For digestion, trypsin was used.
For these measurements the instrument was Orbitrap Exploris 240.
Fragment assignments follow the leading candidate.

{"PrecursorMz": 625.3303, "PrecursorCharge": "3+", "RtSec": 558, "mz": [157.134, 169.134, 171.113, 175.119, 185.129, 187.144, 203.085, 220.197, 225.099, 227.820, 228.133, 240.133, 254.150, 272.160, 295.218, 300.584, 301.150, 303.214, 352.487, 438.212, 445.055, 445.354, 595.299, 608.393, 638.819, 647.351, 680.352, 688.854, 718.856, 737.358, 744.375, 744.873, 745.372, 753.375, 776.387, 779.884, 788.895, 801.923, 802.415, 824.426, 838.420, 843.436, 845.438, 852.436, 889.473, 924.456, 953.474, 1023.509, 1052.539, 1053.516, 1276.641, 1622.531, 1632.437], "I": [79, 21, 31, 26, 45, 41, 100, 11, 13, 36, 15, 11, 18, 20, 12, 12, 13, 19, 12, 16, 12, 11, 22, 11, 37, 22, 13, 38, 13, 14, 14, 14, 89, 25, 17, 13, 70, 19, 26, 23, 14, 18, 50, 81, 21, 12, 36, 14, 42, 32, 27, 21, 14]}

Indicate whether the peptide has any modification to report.
The answer is no.

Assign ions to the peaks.
175.12 [y1], 303.21 [y2], 824.43 [y6], 953.47 [y7], 1052.54 [y8], 595.30 [y9++], 1276.64 [y10], 638.82 [y10++], 745.37 [y12++], 801.92 [y13++], 852.44 [y14++], 171.11 [b2], 272.16 [b3], 843.44 [y14-H2O++], 254.15 [b3-H2O], 301.15 [internal NVS], 438.21 [internal NVSH]

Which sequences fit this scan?
1. GITINVSHVEYQTEKR (0.99)

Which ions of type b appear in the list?
b2 and b3.